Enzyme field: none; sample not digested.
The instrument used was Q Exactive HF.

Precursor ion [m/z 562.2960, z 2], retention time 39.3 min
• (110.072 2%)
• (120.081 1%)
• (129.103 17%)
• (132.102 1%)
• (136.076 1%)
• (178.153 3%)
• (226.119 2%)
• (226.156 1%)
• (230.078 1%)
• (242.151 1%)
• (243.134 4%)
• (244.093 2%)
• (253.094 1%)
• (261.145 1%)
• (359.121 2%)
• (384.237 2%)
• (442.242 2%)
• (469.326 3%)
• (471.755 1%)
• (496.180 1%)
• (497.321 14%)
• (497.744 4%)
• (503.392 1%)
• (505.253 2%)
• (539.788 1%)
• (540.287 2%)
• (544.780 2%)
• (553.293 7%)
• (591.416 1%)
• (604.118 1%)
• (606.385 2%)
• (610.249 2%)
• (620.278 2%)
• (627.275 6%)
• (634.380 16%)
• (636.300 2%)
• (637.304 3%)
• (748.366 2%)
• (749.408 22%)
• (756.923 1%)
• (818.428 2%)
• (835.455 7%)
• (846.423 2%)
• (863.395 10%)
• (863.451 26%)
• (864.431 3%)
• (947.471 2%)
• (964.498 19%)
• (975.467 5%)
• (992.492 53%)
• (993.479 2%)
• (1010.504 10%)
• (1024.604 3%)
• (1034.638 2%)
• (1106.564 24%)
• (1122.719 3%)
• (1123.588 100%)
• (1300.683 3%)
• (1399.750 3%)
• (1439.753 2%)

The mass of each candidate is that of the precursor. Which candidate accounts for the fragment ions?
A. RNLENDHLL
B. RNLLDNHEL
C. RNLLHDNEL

RNLLHDNEL, option C. How many b and y ions does each candidate match? 3 for A, 7 for B and 9 for C.

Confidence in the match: highly likely, 90%
Not ruled out: IRNIHNDEL (less likely, 10%)
Annotated peaks (best match): precursor 1123.588, b8 992.492, b7 863.451, b6 749.408, a8 964.498, b5 634.380, b4 497.321, a7 835.455, precursor-H2O++ 553.293, y5 627.275, b8-NH3 975.467, y2-H2O 243.134, a4 469.326, immonium H 110.072, a5 606.385, b3 384.237, int(DNE) 359.121, b7-NH3 846.423, y5-NH3 610.249, int(HDNE) 496.180, y1 132.102, y2 261.145